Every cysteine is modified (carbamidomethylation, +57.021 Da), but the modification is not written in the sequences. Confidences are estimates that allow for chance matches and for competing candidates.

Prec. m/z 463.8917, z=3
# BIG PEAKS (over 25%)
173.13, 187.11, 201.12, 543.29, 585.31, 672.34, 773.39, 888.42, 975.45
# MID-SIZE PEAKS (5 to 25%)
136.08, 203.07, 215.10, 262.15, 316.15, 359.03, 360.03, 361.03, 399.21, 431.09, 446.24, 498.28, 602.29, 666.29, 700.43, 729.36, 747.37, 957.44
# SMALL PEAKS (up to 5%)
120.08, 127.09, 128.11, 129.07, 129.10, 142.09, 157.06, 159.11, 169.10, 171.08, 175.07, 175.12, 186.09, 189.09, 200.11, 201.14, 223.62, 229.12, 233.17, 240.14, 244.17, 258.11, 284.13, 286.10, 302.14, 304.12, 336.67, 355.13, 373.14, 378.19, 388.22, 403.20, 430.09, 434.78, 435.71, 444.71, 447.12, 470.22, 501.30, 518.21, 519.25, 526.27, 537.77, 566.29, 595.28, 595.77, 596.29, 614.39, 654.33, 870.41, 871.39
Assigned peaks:
  175.12 y1 +R
  262.15 y2 +S
  399.21 y3 +H
  200.11 y3++
  498.28 y4 +V
  585.31 y5 +S
  672.34 y6 +S
  336.67 y6++
  773.39 y7 +T
  888.42 y8 +D
  444.71 y8++
  975.45 y9 +S
  537.77 y10++ +V
  595.28 y11++ +D
  201.12 b2 +SL
  316.15 b3 +D
  654.33 y6-H2O
  378.19 y7-H2O++
  870.41 y8-H2O
  871.39 y8-NH3
  435.71 y8-H2O++
  957.44 y9-H2O
  173.13 a2
  157.06 internal SS-H2O
  159.11 internal VS-CO
  169.10 internal VS-H2O
  171.08 internal TS-H2O
  175.07 internal SS
  187.11 internal VS
  189.09 internal TS
  203.07 internal SD
  215.10 internal DV
  229.12 internal LD
  284.13 internal DVS-H2O
  286.10 internal SDT-H2O
  302.14 internal DVS
  304.12 internal SDT
Top candidate: SLDVSDTSSVHSR (99%)
Molecular formula: C55H92N18O24 | Theoretical neutral mass: 1388.6532 Da | Error: +0.1 ppm | Backbone bonds with an ion: 11 of 12 | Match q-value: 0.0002 | Precursor neutral mass: 1388.653 Da | Residues whose order the peaks leave open: S1-L2

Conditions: The study covers Spodoptera frugiperda and Trichoplusia ni. Sample conditions: strain: High Five; material: cells; extract: tryptic peptides, high pH reversed-phase prefractionated; method: MaxQuant Andromeda peak list, HCD FTMS. Enzymatic digestion was performed using trypsin. Charge deconvolution was applied to those fragments whose charge was readable.